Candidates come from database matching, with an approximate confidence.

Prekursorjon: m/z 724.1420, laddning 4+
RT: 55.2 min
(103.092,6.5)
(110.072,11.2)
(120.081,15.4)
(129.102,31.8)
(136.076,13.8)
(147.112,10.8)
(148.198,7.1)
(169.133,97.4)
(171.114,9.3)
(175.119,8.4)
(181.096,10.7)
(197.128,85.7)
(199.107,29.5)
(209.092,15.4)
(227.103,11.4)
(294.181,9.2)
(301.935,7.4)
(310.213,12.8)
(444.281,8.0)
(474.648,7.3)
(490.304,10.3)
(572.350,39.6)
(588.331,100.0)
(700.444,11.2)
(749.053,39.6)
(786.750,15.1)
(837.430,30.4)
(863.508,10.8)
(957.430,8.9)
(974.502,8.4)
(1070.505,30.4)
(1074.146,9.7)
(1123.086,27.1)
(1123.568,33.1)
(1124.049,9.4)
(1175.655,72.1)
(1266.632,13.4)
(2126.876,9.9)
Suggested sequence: EPIPVLPTVHYNMGGIPTNYKGQVLR
Confidence: 90%
Modified residues: none
Share of listed intensity explained: 70%
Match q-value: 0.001
Measured neutral mass: 2892.539 Da
Residues the ladder does not order: E1-P2, I3-V5, P7-V9, H10-I16, P17-N19, G22-L25
Matched peaks: 588.331 (y10++), 169.133 (PV-CO internal), 197.128 (PV internal), 1175.655 (y10), 749.053 (y20+++), 572.350 (y5), 199.107 (a2), 1123.086 (y20++), 209.092 (b2-H2O), 786.750 (y21+++), 136.076 (Y immonium), 310.213 (IPV internal), 227.103 (b2), 110.072 (H immonium), 700.444 (y6), 863.508 (y7), 171.114 (GI internal), 974.502 (y17++), 175.119 (y1)

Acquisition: The sample material stems from Homo sapiens. Experimental condition: run type: fraction series; material: kidney cortex biopsy, pooled; fraction: gel slice 11. The digesting enzyme was trypsin. Acquisition was done on Q Exactive HF.